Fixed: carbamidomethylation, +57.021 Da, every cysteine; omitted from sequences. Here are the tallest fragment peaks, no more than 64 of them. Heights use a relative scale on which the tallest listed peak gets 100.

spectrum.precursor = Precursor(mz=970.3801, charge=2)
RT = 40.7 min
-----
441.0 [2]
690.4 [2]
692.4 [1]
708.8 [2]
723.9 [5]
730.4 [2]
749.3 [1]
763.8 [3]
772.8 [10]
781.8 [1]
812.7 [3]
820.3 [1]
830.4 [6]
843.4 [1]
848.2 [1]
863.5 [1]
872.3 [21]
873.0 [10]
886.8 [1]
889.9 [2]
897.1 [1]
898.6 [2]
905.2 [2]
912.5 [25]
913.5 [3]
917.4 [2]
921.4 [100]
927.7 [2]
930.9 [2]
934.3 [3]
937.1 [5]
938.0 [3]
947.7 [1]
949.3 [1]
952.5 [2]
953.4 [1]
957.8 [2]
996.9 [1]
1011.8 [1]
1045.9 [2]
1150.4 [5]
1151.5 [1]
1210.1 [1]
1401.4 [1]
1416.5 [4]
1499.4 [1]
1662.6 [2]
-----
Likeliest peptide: S(ph)LDGAS(ph)VSENHEIYMK (probable, 90%); alternatively S(ph)LDGASVS(ph)ENHEIYMK (unlikely, 10%)
The site of the modification is ambiguous.
Modifications: phosphorylation on S1 and phosphorylation on S6 | Molecular formula: C75H120N20O34P2S | Theoretical neutral mass: 1938.7472 Da | Error: -0.8 ppm | Intensity explained: 55% | Backbone bonds with an ion: 5 of 15 | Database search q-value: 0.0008 | Precursor neutral mass: 1938.746 Da
Fragment ions, taking the likeliest candidate:
-----
441.0 [2] unassigned
690.4 [2] unassigned
692.4 [1] unassigned
708.8 [2] y11++
723.9 [5] y13-H3PO4++
730.4 [2] unassigned
749.3 [1] unassigned
763.8 [3] y13-H2O++
772.8 [10] y13++
781.8 [1] unassigned
812.7 [3] unassigned
820.3 [1] unassigned
830.4 [6] y14++
843.4 [1] unassigned
848.2 [1] unassigned
863.5 [1] unassigned
872.3 [21] unassigned
873.0 [10] unassigned
886.8 [1] unassigned
889.9 [2] unassigned
897.1 [1] unassigned
898.6 [2] unassigned
905.2 [2] unassigned
912.5 [25] unassigned
913.5 [3] unassigned
917.4 [2] y7-NH3
921.4 [100] precursor-H3PO4++
927.7 [2] unassigned
930.9 [2] unassigned
934.3 [3] y7
937.1 [5] unassigned
938.0 [3] unassigned
947.7 [1] unassigned
949.3 [1] unassigned
952.5 [2] unassigned
953.4 [1] unassigned
957.8 [2] unassigned
996.9 [1] unassigned
1011.8 [1] unassigned
1045.9 [2] unassigned
1150.4 [5] y9
1151.5 [1] y9 iso1
1210.1 [1] unassigned
1401.4 [1] unassigned
1416.5 [4] y11
1499.4 [1] unassigned
1662.6 [2] unassigned
-----

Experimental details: The sample under study is from Mus musculus. Recorded for this sample: run type: fraction series; material: testis; extract: phosphopeptides, SCX-IMAC enrichment; fraction: 4. Enzymatic digestion was performed using trypsin. MS instrument: LTQ Orbitrap | fragmentation: CID. Fragments were measured at unit resolution, so match them within 0.5 m/z.